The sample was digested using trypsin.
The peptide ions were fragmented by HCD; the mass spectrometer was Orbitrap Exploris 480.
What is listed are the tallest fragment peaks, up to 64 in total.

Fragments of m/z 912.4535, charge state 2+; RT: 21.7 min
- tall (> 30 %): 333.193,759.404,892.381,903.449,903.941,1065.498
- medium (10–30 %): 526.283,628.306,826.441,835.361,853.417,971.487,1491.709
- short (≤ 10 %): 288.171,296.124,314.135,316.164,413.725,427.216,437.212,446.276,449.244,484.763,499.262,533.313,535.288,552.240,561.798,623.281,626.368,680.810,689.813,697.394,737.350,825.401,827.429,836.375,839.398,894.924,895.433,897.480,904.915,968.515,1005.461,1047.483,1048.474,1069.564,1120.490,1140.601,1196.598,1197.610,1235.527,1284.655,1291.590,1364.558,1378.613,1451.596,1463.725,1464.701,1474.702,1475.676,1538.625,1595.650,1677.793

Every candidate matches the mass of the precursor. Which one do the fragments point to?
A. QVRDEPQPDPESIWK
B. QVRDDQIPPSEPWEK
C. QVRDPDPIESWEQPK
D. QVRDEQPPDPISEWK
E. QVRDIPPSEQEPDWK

Answer: A
The b and y ions that match come to 17 for A, 3 for B, 3 for C, 12 for D and 5 for E.

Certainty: very strong
Assignments:
903.94  prec-NH3++
1065.50  b9+
759.40  y6+
903.45  prec-H2O++
333.19  y2+
1491.71  b13+
853.42  b7+
628.31  b5+
971.49  y8+
1048.47  b9-NH3+
533.31  y4+
1197.61  y10+ iso1
1196.60  y10+
680.81  b12-H2O++
1291.59  b11+
1047.48  b9-H2O+
737.35  b13-H2O++
1677.79  b14+
499.26  b4+
1378.61  b12+
839.40  b14++
689.81  b12++
446.28  y3+
296.12  int PES-H2O
316.16  y2-NH3+
427.22  b7++
314.14  int PES